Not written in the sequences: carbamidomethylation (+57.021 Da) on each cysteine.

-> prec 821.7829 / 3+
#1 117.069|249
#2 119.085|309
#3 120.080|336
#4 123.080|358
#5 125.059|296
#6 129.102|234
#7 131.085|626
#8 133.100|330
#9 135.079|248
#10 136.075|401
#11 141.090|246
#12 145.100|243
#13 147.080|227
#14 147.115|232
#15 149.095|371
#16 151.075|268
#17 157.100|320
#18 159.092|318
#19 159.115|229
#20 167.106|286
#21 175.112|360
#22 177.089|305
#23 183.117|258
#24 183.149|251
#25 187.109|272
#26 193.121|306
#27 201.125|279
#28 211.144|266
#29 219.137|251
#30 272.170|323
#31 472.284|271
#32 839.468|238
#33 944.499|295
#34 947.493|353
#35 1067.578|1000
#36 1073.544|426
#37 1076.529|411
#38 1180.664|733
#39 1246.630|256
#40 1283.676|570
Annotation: none made
Best candidate: unknown

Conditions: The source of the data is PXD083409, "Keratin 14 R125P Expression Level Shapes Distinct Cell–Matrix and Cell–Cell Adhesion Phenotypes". The material is from Homo sapiens. Conditions of this sample: material: integrin adhesion complexes from keratinocytes; time: 72 h culture; extract: DTBP-crosslinked integrin adhesion complex isolation, in-gel trypsin digestion. Digestion was done with trypsin. Instrument for these spectra: Q Exactive HF.